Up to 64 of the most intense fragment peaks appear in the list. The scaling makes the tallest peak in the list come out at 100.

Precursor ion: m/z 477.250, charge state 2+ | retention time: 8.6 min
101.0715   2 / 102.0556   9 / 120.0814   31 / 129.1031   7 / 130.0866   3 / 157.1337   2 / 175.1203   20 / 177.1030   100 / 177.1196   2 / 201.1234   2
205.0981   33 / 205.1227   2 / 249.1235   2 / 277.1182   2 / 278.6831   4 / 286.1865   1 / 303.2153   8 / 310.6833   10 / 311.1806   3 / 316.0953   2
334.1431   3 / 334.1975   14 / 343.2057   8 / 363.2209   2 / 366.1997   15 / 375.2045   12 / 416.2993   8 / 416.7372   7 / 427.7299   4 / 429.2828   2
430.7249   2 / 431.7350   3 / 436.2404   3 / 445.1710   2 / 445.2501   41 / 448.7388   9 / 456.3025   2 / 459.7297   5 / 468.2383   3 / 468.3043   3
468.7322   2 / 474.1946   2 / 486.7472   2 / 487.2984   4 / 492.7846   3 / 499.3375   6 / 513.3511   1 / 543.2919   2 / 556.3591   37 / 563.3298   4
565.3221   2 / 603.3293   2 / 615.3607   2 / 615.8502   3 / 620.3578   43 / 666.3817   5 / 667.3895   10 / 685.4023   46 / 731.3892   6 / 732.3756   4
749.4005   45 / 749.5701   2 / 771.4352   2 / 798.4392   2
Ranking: {"GFEGM[Oxidation]IKR": 0.99}
Modified residues: oxidation on M5
Formula: C41H68N12O12S
Explained intensity: 82%
Fragment matches: E immonium = 102.0556, F immonium = 120.0814, y1 = 175.1203, a2 = 177.1030, b2 = 205.0981, int(FE-CO) = 249.1235, int(FE) = 277.1182, y5-CH4SO 2+ = 278.6831, y2-NH3 = 286.1865, y2 = 303.2153, y5 2+ = 310.6833, b3 = 334.1431, y6-CH4SO 2+ = 343.2057, y6-H2O 2+ = 366.1997, y6 2+ = 375.2045, y3 = 416.2993, y7-CH4SO 2+ = 416.7372, parent-CH4SO 2+ = 445.2501, y7 2+ = 448.7388, parent-NH3 2+ = 468.7322, y4-CH4SO = 499.3375, y5-CH4SO = 556.3591, y5-NH3 = 603.3293, y5 = 620.3578, y6-CH4SO = 685.4023, y6-H2O = 731.3892, y6-NH3 = 732.3756, y6 = 749.4005

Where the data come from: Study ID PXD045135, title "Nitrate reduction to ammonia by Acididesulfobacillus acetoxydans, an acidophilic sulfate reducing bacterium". organism=Acididesulfobacillus acetoxydans. Sample details: strain: DSM 29876; material: cells; medium: anoxic basal medium with glycerol and yeast extract; time: mid-exponential phase; treatment: nitrate as electron acceptor (20 mM nitrate). Protease used: trypsin. Precursors were fragmented using HCD; instrument: Orbitrap Exploris 480.